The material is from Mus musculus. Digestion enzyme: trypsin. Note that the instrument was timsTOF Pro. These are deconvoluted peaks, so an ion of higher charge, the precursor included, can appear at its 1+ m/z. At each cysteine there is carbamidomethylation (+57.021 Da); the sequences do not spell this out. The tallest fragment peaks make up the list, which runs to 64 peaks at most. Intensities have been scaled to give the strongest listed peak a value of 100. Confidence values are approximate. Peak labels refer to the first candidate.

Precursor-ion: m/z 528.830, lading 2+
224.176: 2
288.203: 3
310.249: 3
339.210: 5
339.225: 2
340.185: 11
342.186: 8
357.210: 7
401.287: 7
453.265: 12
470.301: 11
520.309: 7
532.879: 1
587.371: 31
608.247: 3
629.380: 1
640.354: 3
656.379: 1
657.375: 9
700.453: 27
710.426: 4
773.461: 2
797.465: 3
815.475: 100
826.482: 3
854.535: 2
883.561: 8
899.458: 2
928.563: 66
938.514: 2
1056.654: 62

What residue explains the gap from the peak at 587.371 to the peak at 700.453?
The peaks are 113.082 apart, matching leucine or isoleucine (L/I) with residue mass 113.084.

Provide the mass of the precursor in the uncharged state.
1055.645 Da [(m/z − 1.00728) × 2].

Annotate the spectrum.
288.203 y2 +LR | 401.287 y3 +I | 587.371 y4 +W | 700.453 y5 +L | 815.475 y6 +D | 928.563 y7 +L | 357.210 b3 +KLD | 470.301 b4 +L | 656.379 b5 +W | 797.465 y6-H2O | 224.176 b2-H2O | 340.185 b3-NH3 | 1056.654 p

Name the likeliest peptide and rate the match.
KLDLWILR - confident

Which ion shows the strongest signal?
At m/z 815.475 the ion is y6, which denotes the last 6 residues (DLWILR), charge 1+.

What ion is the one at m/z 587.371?
What appears at m/z 587.371 is y4, namely the last 4 residues (WILR), charge 1+.